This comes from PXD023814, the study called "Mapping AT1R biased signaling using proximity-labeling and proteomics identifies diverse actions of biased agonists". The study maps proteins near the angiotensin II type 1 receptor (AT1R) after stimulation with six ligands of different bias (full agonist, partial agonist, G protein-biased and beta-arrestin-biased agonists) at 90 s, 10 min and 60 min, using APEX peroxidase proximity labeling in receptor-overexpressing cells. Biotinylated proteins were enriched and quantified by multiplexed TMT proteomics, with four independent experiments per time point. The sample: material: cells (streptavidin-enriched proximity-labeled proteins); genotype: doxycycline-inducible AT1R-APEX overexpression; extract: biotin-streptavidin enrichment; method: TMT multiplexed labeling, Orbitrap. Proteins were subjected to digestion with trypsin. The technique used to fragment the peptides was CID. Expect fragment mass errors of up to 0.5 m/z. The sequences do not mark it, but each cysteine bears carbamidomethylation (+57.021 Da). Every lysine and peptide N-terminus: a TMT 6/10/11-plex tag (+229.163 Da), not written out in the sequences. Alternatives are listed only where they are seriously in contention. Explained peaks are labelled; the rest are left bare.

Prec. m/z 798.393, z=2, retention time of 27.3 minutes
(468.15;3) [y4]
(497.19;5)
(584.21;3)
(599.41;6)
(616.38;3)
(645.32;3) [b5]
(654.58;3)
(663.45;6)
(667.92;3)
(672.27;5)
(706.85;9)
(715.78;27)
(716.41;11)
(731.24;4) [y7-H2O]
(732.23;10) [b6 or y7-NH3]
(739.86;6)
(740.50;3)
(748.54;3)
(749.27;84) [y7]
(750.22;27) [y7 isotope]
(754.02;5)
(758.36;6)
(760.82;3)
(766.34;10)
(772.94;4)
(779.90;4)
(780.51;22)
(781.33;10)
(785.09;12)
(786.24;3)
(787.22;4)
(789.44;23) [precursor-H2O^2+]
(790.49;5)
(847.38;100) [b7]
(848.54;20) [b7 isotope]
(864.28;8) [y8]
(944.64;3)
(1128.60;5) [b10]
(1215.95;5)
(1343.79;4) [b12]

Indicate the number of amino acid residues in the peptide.
Residue count: 14.

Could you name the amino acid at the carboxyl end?
Phenylalanine, F.

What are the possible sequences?
  LGGSTSDPPSSQSF | 99%

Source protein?
Beta-1-syntrophin (SNTB1, Q13884), residues 222 to 235.

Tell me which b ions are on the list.
b5, b7, b10 and b12.

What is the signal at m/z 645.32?
The signal at m/z 645.32 is annotated b5: the first 5 residues (LGGST), charge 1+.